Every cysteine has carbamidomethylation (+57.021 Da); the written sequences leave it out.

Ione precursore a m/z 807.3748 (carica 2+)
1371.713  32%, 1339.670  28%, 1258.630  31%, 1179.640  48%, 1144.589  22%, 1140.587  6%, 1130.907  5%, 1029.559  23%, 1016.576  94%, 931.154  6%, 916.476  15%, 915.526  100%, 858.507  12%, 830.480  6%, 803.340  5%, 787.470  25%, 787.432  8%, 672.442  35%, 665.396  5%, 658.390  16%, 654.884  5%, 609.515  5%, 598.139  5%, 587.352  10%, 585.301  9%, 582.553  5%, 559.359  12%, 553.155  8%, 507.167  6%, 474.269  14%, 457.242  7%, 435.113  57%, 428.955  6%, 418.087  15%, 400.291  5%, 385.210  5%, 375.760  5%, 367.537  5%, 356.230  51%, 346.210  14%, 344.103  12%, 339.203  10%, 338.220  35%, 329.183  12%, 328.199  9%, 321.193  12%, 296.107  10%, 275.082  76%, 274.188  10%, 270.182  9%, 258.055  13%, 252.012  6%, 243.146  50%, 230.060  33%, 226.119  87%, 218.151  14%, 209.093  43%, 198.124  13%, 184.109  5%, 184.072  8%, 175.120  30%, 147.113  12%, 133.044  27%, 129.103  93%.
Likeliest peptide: CNCYTGADLTALVR [0.99]
Chemical formula: C66H108N20O23S2
Monoisotopic mass: 1612.7338 Da
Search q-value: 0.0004
Protein's organism: Mus musculus
Measured neutral mass: 1612.735 Da
Assigned peaks: [(915.526, "y9"), (1016.576, "y10"), (275.082, "b2"), (435.113, "b3"), (1179.640, "y11"), (672.442, "y6"), (175.120, "y1"), (1339.670, "y12"), (133.044, "a1"), (787.470, "y7"), (418.087, "b3-NH3"), (258.055, "b2-NH3"), (858.507, "y8"), (559.359, "y5"), (274.188, "y2")]

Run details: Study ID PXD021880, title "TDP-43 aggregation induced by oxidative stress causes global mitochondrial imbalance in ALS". The sample derives from Mus musculus. Proteolysis: trypsin. These spectra were measured on Q Exactive HF. These are deconvoluted peaks, so an ion of higher charge, the precursor included, can appear at its 1+ m/z.